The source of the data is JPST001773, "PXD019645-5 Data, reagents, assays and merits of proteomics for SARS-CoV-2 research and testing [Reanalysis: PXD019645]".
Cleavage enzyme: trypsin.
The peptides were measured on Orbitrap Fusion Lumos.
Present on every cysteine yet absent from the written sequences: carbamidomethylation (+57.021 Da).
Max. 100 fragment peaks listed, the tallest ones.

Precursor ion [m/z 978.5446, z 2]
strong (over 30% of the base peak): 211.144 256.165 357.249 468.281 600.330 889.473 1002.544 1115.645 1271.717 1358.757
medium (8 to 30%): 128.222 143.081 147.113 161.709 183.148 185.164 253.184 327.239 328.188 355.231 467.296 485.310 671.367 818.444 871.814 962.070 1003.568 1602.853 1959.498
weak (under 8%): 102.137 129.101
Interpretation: AALVDQSGVLLAFADQPIK
Chance of being right: 0.99
Molecular formula: C89H146N22O27 | Calculated mass: 1955.0728 Da | Cleavages seen: 14 of 18 | Order not shown by the fragments: D5-Q6, G8-V9, P17-I18
Assignments:
- 129.101: y1-H2O
- 143.081: b2
- 147.113: y1
- 183.148: internal PI-CO
- 211.144: internal PI
- 256.165: b3
- 327.239: a4
- 355.231: b4
- 357.249: y3
- 467.296: y4-H2O
- 468.281: y4-NH3
- 485.310: y4
- 600.330: y5
- 671.367: y6
- 818.444: y7
- 889.473: y8
- 1002.544: y9
- 1115.645: y10
- 1271.717: y12
- 1358.757: y13